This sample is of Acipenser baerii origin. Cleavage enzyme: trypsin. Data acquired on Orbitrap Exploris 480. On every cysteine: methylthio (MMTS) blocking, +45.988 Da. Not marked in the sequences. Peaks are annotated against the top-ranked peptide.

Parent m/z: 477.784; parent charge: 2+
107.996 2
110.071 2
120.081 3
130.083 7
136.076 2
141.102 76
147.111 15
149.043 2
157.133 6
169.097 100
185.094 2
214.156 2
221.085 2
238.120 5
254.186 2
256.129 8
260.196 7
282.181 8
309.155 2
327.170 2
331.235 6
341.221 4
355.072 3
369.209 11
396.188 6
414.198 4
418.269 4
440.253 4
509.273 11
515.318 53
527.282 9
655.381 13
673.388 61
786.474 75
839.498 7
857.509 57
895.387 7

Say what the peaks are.
a2+ at 141.102 | y1+ at 147.111 | b2+ at 169.097 | int(PS) at 185.094 | int(GTP-H2O) at 238.120 | a3+ at 254.186 | int(GTP) at 256.129 | y2+ at 260.196 | b3+ at 282.181 | y3+ at 331.235 | y4+ at 418.269 | b5+ at 440.253 | y5+ at 515.318 | y7-H2O+ at 655.381 | y7+ at 673.388 | y8+ at 786.474 | y9-H2O+ at 839.498 | y9+ at 857.509

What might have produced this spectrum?
  PAIGTPSALK - 99%

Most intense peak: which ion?
m/z 169.097 is labelled b2+, which refers to the first 2 residues (PA), charge 1+.

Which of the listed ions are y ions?
y1, y2, y3, y4, y5, y7, y8 and y9.

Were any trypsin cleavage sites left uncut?
No, none.